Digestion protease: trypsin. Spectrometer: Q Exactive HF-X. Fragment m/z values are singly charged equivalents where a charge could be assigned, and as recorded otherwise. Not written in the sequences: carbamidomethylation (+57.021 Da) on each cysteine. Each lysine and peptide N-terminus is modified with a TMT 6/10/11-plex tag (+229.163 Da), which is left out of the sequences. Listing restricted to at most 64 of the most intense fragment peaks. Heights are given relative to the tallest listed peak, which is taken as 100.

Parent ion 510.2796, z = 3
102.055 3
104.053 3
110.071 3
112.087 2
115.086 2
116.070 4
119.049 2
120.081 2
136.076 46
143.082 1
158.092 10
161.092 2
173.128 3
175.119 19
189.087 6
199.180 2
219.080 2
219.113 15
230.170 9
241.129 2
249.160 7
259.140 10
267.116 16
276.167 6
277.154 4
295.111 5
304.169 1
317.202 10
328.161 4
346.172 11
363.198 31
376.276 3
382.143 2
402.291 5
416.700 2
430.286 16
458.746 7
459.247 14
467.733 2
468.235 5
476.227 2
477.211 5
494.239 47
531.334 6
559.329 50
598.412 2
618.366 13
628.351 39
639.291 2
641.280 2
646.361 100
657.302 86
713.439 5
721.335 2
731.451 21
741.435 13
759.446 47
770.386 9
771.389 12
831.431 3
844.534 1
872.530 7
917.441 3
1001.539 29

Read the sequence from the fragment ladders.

The precursor m/z of 510.2796 at charge 3+ translates to a neutral mass of 1527.817 Da.

Stepping through the y ions from the C-terminus, beginning from water plus a proton (19.018):
y1 175.119: +156.101 = R
y2 276.167: +101.048 = T
y3 363.198: +87.031 = S
y4 494.239: +131.041 = M
y5 657.302: +163.063 = Y
y6 770.386: +113.084 = L/I
Gap between the last y ion and the whole peptide (MH+): 758.44 = residues not identified by this step

b series from the N-terminal end, starting value H+ (1.007):
b1 317.202: +316.195 = S with the terminal +229.16
b2 430.286: +113.084 = L/I
b3 559.329: +129.043 = E
b4 646.361: +87.032 = S
b5 759.446: +113.085 = L/I
b6 872.530: +113.084 = L/I

We match the spectrum to SLESLIYMSTR, calculated mass 1527.817 Da. Caveat: nothing in these steps tells L from I.

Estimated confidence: very high, 99%
Peak labels: {"E immonium": 102.055, "M immonium": 104.053, "R-NH3 immonium": 112.087, "Y immonium": 136.076, "y1-NH3": 158.092, "internal ST-CO": 161.092, "y1": 175.119, "internal ST": 189.087, "internal MS": 219.080, "tag ion": 230.170, "internal IY-CO": 249.160, "y2-NH3": 259.140, "internal YM-CO": 267.116, "y2": 276.167, "internal IY": 277.154, "internal YM": 295.111, "b1": 317.202, "y3-NH3": 346.172, "y3": 363.198, "internal YMS": 382.143, "a2": 402.291, "b2": 430.286, "y4-H2O": 476.227, "y4-NH3": 477.211, "y4": 494.239, "a3": 531.334, "b3": 559.329, "a4": 618.366, "b4-H2O": 628.351, "y5-H2O": 639.291, "b4": 646.361, "y5": 657.302, "a5": 731.451, "b5-H2O": 741.435, "b5": 759.446, "y6": 770.386, "a6": 844.534, "b6": 872.530}